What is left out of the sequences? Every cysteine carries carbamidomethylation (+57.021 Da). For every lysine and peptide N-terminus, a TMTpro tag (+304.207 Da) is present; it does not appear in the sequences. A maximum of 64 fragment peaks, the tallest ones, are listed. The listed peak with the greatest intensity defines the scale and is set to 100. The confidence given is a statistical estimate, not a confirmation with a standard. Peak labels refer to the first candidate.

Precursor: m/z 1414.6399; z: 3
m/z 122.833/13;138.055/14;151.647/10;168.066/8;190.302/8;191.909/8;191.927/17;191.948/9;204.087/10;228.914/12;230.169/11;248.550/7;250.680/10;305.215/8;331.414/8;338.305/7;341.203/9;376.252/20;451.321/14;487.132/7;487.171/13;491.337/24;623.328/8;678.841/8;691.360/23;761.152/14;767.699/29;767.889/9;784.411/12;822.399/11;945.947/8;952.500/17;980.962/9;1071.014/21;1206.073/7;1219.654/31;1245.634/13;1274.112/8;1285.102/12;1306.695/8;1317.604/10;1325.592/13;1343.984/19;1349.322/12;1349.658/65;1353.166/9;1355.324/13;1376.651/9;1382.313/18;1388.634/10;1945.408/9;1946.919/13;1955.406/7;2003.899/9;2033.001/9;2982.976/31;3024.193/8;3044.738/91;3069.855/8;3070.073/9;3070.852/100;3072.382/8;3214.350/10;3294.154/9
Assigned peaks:
784.411,y7
952.500,y9
1219.654,y12
2003.899,y20
376.252,b1
691.360,b4
822.399,b5
1376.651,b10
980.962,b15(2+)
1206.073,y24-98(2+)
1071.014,b17-98(2+)
305.215,intact tag
ID: AAEDMPEAEQDLERAPT(ph)PGGGHPDS(ph)PGLPAPAGQQQR (0.90)
Mods: phosphorylation on T17 and phosphorylation on S25 | Error: +3.1 ppm | Matched intensity: 18% | Cleavages seen: 9 of 36 | Protein: Amyloid-beta A4 precursor protein-binding family A member 1 (Apba1, B2RUJ5) | Residues: 293-329 | Organism: Mus musculus | Precursor neutral mass: 4240.898 Da

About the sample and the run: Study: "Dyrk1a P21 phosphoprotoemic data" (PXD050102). The specimen is from Mus musculus. Experimental condition: material: whole brain; time: postnatal day 21; extract: phosphopeptide immunoaffinity enrichment. The digesting enzyme was trypsin. Acquired on Orbitrap Fusion with HCD.